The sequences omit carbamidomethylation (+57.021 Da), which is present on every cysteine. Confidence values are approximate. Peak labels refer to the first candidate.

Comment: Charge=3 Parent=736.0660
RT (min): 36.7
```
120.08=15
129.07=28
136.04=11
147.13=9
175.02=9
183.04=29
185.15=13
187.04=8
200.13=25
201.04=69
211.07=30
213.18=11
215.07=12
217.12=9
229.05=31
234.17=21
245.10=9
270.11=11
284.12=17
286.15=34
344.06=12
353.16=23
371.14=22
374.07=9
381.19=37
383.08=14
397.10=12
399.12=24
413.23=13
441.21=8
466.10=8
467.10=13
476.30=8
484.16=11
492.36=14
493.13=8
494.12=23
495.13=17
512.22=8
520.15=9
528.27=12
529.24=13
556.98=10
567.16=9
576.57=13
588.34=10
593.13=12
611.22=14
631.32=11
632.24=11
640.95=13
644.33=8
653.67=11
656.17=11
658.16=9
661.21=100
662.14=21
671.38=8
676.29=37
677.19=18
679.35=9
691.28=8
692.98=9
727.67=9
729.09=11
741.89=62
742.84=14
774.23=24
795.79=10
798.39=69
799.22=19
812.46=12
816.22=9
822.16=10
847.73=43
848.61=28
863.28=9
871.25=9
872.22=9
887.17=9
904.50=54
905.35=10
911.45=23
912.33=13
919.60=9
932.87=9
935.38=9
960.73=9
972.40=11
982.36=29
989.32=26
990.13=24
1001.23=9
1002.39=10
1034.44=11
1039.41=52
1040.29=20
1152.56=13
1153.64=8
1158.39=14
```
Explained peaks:
  175.02 y1+ +R
  493.13 y4+ +ASC
  661.21 y6+ +PA
  774.23 y7+ +I
  911.45 y8+ +H
  982.36 y9+ +A
  1039.41 y10+ +G
  520.15 y10++
  1152.56 y11+ +I
  676.29 y13++ +AQ
  741.89 y14++ +M
  798.39 y15++ +I
  847.73 y16++ +V
  904.50 y17++ +L
  229.05 b2+ +EV
  286.15 b3+ +G
  399.12 b4+ +L
  512.22 b5+ +L
  611.22 b6+ +V
  822.16 b16++
  211.07 b2-H2O+
  381.19 b4-H2O+
  201.04 a2+
  640.95 y12++ or y18+++
  662.14 y6+ isotope
  912.33 y8+ isotope
  1040.29 y10+ isotope
  1153.64 y11+ isotope
Putative peptide: EVGLLVIMAQIGAHIPAASCR (confidence 99%)
Modifications: only the fixed ones
Formula: C96H164N28O27S2
Precursor error: -0.0 ppm
Share of listed intensity explained: 48%
Bond coverage: 16 of 20
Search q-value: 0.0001
From protein: Probable DNA mismatch repair protein Msh6 (Msh6, Q9VUM0)
Taxon: Drosophila melanogaster

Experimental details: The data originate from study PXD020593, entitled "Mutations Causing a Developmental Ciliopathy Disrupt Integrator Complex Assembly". Species listed for the study: Drosophila melanogaster and Homo sapiens. Recorded for this sample: strain: S2. Digestion: trypsin. Tandem mass spectra were obtained on Orbitrap Fusion. Low-resolution MS/MS; allow 0.5 m/z on fragment masses.